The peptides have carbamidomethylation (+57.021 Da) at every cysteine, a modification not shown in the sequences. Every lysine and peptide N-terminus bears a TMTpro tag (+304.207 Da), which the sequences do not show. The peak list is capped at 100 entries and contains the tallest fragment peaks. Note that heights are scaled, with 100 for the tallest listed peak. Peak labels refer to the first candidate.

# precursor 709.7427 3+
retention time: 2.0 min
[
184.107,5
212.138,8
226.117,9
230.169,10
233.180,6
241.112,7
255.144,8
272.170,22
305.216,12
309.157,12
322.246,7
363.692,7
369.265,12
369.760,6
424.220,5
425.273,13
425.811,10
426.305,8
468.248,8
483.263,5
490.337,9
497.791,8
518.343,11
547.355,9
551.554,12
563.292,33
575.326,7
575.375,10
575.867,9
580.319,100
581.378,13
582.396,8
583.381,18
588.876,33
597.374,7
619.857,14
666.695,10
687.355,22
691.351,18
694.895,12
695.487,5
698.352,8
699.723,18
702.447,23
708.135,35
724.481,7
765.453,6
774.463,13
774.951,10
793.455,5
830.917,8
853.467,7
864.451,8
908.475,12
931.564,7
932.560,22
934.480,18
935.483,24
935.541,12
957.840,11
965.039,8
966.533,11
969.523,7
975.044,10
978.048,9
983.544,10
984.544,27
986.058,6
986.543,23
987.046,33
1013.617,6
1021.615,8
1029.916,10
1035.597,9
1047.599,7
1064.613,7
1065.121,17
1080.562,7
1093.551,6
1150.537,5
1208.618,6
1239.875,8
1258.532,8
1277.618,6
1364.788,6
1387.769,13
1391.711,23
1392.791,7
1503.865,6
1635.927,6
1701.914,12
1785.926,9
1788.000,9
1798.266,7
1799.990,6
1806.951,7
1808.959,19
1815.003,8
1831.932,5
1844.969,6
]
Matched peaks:
- 272.170: y2 +PR
- 483.263: y4 +PN
- 580.319: y5 +P
- 934.480: y8 +PQE
- 1277.618: y12
- 369.265: b1++ +K
- 425.811: b2++ +L
- 518.343: b4++ +QG
- 597.374: b6++ +GT
- 774.463: b9++ +PQE
- 255.144: y2-NH3
- 563.292: y5-NH3
- 691.351: y6-H2O
- 687.355: y13-NH3++
- 588.876: b6-NH3++
- 765.453: b9-H2O++
- 309.157: int PPN
- 305.216: cleaved tag
Candidates:
#1 KLQGGTPQEPPNPR | 0.99
Modified residues: only the fixed ones | Elemental formula: C81[13C]14H157N23[15N]4O27 | Calculated mass: 2126.2093 Da | Mass error: -1.4 ppm | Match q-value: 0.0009 | Order not fixed by the main ion series: Q3-G4, G5-T6, P7-E9, P11-N12, P13-R14

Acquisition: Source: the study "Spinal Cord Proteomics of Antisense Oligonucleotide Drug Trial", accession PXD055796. Species: Homo sapiens. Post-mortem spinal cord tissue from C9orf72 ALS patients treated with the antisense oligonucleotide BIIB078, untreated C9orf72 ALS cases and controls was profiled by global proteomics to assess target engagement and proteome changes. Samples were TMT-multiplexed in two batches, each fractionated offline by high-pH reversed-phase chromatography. The sample: run type: fraction series; material: spinal cord tissue; extract: high-pH reversed-phase peptide fraction; fraction: 05. The sample was digested using trypsin. Setup: Orbitrap Astral, HCD.